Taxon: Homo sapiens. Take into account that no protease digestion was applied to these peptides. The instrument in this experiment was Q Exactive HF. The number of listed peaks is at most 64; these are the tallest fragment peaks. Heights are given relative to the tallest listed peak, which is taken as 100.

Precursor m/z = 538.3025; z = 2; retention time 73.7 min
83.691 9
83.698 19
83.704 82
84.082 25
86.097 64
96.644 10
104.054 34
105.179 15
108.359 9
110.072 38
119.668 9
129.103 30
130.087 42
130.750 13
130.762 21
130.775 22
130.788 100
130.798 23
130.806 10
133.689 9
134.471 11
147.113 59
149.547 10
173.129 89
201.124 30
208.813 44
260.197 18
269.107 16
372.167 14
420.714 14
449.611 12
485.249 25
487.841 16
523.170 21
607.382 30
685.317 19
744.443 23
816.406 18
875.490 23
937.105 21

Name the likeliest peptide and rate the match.
SLMHSFILK
Reliability: confident, 99%

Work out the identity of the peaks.
y1 (147.11), y2 (260.20), y5 (607.38), y6 (744.44), y7 (875.49), b2 (201.12), b7 (816.41), y1-H2O (129.10), y1-NH3 (130.09), b6-H2O (685.32), a2 (173.13), int(MH) (269.11), int(HSF) (372.17), int(HSFI) (485.25), K-NH3 immonium (84.08), L/I immonium (86.10), M immonium (104.05), H immonium (110.07)

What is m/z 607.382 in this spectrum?
That's y5 at m/z 607.382, in other words the last 5 residues (SFILK), charge 1+.

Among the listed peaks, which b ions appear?
b2 and b7.

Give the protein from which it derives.
Dynein light chain roadblock-type 1 (DYNLRB1, Q9NP97), residues 44 to 52.